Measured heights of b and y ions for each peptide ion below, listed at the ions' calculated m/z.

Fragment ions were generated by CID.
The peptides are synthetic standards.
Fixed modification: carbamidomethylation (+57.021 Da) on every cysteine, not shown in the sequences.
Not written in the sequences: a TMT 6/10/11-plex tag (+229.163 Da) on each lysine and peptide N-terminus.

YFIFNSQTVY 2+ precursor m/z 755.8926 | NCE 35
281.1496 20 y2
382.1973 20 y3
540.3019 20 b2
711.3308 20 y6
800.4544 80 b4
858.3992 40 y7
914.4974 80 b5
1001.5294 60 b6
1129.5880 100 b7
1230.6356 100 b8

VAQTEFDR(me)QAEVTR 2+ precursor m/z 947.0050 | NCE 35
329.2386 8 b1
375.2350 9 y3
400.2757 6 b2
437.2487 2 y7^2
504.2776 2 y4
528.3343 9 b3
568.2964 2 y9^2
575.3148 4 y5
629.3820 5 b4
695.3698 2 b10^2
703.3734 7 y6
747.3708 1 y12^2
758.4246 18 b5
759.8911 14 b11^2
782.8893 6 y13^2
809.4254 10 b12^2
859.9492 15 b13^2
873.4901 56 y7
905.4930 8 b6
1020.5200 100 b7
1135.5854 7 y9
1190.6367 6 b8
1318.6953 2 b9
1365.6757 1 y11
1389.7324 2 b10
1518.7750 14 b11
1617.8434 2 b12
1718.8911 6 b13

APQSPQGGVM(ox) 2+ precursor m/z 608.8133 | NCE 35
265.1216 6 y2
301.2073 22 b1
322.1431 7 y3
379.1646 13 y4
398.2601 1 b2
507.2232 3 y5
526.3187 100 b3
613.3507 8 b4
691.3079 27 y7
838.4620 20 b6
895.4835 10 b7
916.4193 30 y9
952.5049 12 b8
1051.5734 69 b9

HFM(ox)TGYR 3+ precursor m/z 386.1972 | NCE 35
175.1190 14 y1
248.6293 7 y4^2
257.6524 29 b2^2
322.1471 7 y5^2
331.1701 29 b3^2
338.1823 7 y2
367.2291 100 b1
395.2037 36 y3
491.7363 14 b6^2
496.2514 71 y4
514.2975 29 b2
643.2868 14 y5

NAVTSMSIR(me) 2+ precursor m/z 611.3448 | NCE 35
189.1346 43 y1
260.6492 6 y4^2
302.2187 26 y2
304.1653 8 y5^2
344.2131 62 b1
354.6891 15 y6^2
389.2507 21 y3
415.2502 70 b2
439.7419 10 y8^2
514.3187 99 b3
520.2912 18 y4
607.3232 6 y5
615.3663 14 b4
702.3984 38 b5
708.3709 73 y6
807.4393 57 y7
833.4388 46 b6
878.4764 68 y8
920.4709 100 b7
1033.5549 66 b8

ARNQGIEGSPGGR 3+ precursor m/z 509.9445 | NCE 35
175.1190 8 y1
193.6110 4 y4^2
229.1579 10 b2^2
232.1404 2 y2
265.6377 1 y6^2
286.1793 13 b3^2
289.1619 6 y3
301.2073 3 b1
350.2086 12 b4^2
378.7193 19 b5^2
386.2146 29 y4
415.2118 6 y9^2
435.2614 25 b6^2
457.3084 6 b2
473.2467 13 y5
479.2411 4 y10^2
499.7827 100 b7^2
528.2934 23 b8^2
530.2681 67 y6
536.2625 1 y11^2
571.3514 1 b3
571.8094 55 b9^2
614.3130 4 y12^2
620.3358 5 b10^2
648.8466 42 b11^2
659.3107 60 y7
677.3572 58 b12^2
699.4099 3 b4
756.4314 2 b5
772.3948 11 y8
829.4163 11 y9
869.5154 3 b6
957.4749 3 y10
998.5580 1 b7
1071.5178 2 y11
1142.6116 2 b9

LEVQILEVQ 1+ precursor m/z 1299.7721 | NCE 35
472.2969 8 b2
571.3653 11 b3
699.4238 37 b4
812.5079 46 b5
925.5920 47 b6
1054.6345 97 b7
1153.7030 100 b8

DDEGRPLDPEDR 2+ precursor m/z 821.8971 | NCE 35
290.1459 10 y2
345.1971 4 b1
460.2241 8 b2
499.2567 5 y8^2
516.2413 100 y4
564.2802 4 b8^2
589.2667 4 b3
592.2888 4 y10^2
649.8022 12 y11^2
734.8413 8 b11^2
744.3522 3 y6
802.3893 4 b5
841.4050 4 y7
1054.5276 2 y9
1127.5530 97 b8
1183.5702 3 y10
1298.5972 2 y11
1353.6484 4 b10
1468.6753 14 b11

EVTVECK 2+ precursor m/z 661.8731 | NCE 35
359.2128 82 b1
376.2757 37 y1
433.2362 4 y5^2
458.2812 57 b2
482.7704 4 y6^2
536.3064 92 y2
559.3289 61 b3
665.3490 9 y3
764.4174 51 y4
787.4399 74 b5
865.4651 100 y5
947.4705 14 b6
964.5335 78 y6

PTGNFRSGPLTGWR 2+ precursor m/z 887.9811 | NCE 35
418.2197 14 y3
428.2707 14 b2
485.2921 38 b3
519.2674 14 y4
572.3090 10 b9^2
588.8173 10 y10^2
599.3350 48 b4
628.8511 14 b10^2
645.8387 5 y11^2
674.3495 14 y12^2
679.3749 24 b11^2
707.8857 19 b12^2
724.8733 5 y13^2
729.4042 24 y6
746.4034 24 b5
786.4257 76 y7
800.9253 100 b13^2
873.4577 57 y8
902.5046 24 b6
989.5366 24 b7
1029.5588 24 y9
1046.5581 19 b8
1176.6272 10 y10
1256.6949 14 b10
1357.7426 5 b11
1414.7640 10 b12
1600.8434 67 b13

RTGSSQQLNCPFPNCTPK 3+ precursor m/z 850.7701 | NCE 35
376.2757 10 y1
386.2713 3 b1
473.3285 77 y2
487.7645 11 b7^2
544.3405 8 b3
546.7891 4 y7^2
574.3762 11 y3
595.3155 7 y8^2
601.3279 18 b9^2
675.3308 8 y9^2
681.3433 44 b10^2
718.4045 4 b5
729.8697 13 b11^2
732.3523 2 y10^2
734.4068 17 y4
788.8943 5 y11^2
803.4039 100 b12^2
908.9517 17 b14^2
945.5025 88 y6
974.5217 8 b7
988.9670 10 b15^2
1032.4956 2 y16^2
1039.4908 16 b16^2
1087.6057 8 b8
1092.5709 7 y7
1189.6237 26 y8
1201.6487 14 b9
1349.6543 4 y9
1361.6793 6 b10
1463.6973 2 y10
1576.7814 1 y11
1605.8005 12 b12

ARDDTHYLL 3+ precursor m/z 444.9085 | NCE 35
245.1860 5 y2
286.6713 1 b3^2
344.1848 6 b4^2
408.2493 4 y3
463.2381 27 b6^2
544.7698 39 b7^2
545.3082 100 y4
601.3118 46 b8^2

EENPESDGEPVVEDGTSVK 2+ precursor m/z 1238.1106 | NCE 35
359.2128 2 b1
376.2757 6 y1
475.3441 4 y2
488.2554 9 b2
562.3762 5 y3
602.2983 20 b3
663.4238 2 y4
699.3511 3 b4
720.4453 68 y5
828.3937 14 b5
835.4723 13 y6
915.4257 4 b6
937.4650 2 y16^2
964.5148 19 y7
994.4865 2 y17^2
1030.4526 100 b7
1063.5833 13 y8
1087.4741 7 b8
1162.6517 1 y9
1216.5167 50 b9
1259.7045 44 y10
1313.5695 3 b10
1388.7471 3 y11
1412.6379 10 b11
1445.7686 73 y12
1511.7063 11 b12
1560.7954 4 y13
1640.7489 10 b13
1647.8275 11 y14
1755.7759 39 b14
1776.8701 2 y15
1812.7972 2 b15
1873.9229 6 y16
1913.8450 2 b16
1987.9658 4 y17